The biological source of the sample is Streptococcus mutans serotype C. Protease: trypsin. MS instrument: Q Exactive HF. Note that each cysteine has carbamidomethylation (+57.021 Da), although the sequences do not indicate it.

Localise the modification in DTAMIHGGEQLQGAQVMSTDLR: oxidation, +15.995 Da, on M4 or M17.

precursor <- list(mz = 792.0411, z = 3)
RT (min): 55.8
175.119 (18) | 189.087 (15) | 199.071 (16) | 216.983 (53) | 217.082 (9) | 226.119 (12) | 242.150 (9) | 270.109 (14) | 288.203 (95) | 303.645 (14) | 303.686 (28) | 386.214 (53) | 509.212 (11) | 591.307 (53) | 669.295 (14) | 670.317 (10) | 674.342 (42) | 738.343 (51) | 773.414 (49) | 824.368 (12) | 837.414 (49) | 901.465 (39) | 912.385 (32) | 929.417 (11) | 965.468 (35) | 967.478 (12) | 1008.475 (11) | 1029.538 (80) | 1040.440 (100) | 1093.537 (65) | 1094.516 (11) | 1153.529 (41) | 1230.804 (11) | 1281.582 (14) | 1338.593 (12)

A modification at M17 accounts for y6 at 738.343, b10 at 1040.440 and y10 at 1093.537, whereas one at M4 does not. The site turns out to be M17: DTAMIHGGEQLQGAQVM[Oxidation]STDLR.

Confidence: firm
Fragment assignments:
175.119 → y1
189.087 → a2
199.071 → b2-H2O
217.082 → b2
242.150 → int QL
270.109 → b3-H2O
288.203 → y2
591.307 → y5
669.295 → b6
674.342 → y6-CH4SO
738.343 → y6
773.414 → y7-CH4SO
837.414 → y7
912.385 → b9
965.468 → y8
1040.440 → b10
1093.537 → y10
1153.529 → b11
1281.582 → b12
1338.593 → b13